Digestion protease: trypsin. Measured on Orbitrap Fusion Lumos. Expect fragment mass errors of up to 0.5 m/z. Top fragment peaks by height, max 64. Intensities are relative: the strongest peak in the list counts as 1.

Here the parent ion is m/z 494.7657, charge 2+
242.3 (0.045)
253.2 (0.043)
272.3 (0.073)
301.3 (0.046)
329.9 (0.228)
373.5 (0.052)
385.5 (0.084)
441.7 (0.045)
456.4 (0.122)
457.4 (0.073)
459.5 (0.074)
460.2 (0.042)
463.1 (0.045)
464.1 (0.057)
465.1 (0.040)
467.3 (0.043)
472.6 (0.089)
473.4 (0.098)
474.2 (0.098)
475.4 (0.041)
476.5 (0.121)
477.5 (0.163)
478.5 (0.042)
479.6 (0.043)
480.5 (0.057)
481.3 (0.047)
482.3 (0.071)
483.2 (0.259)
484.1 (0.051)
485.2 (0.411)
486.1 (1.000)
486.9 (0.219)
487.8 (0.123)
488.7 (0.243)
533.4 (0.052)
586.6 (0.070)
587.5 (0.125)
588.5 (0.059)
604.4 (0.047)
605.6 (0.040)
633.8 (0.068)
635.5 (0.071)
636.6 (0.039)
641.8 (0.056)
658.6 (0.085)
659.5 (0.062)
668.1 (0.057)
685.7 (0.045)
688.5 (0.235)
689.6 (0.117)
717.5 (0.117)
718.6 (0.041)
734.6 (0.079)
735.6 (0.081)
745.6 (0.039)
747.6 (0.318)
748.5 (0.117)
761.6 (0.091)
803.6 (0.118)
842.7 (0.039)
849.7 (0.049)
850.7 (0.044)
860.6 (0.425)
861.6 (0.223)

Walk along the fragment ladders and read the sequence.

A neutral mass of 987.517 Da follows from the precursor at m/z 494.7657 with charge 2+.

The y series goes from the C-terminus, and its starting value is water plus a proton (19.018):
y2 272.3: +253.3 = a mass that would fit P + R
y3 385.5: +113.2 = L/I
y4 456.4: +70.9 = A
y5 587.5: +131.1 = M
y6 688.5: +101.0 = T
y7 803.6: +115.1 = D
y8 860.6: +57.0 = G
Final y -> MH+: 127.9 = K/Q

The b ladder begins at 1.007 (a proton) and is read from the N-terminus:
b? 301.3: +300.3 = a mass that would fit H + Y, or N + W
b? 533.4: +232.1 = a mass that would fit C + E, or M + T
b? 604.4: +71.0 = A
b? 717.5: +113.1 = L/I
MH+ less water exceeds the last b ion by 253.0, corresponding to a mass that would fit P + R

These steps get as far as (K/Q)GDTMAL(253.3 Da), leaving the gaps open. Read L as L or I.

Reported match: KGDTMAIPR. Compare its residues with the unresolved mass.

The gap of 253.3 is PR, calculated 253.154.
Whole peptide: calculated 987.517 Da, measured 987.517.

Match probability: 0.99
Ion assignments:
272.3	y2
301.3	b3
385.5	y3
456.4	y4
486.1	precursor-H2O++
533.4	b5
587.5	y5
588.5	y5 isotope
604.4	b6
688.5	y6
689.6	y6 isotope
717.5	b7
718.6	b7 isotope
803.6	y7
860.6	y8
861.6	y8 isotope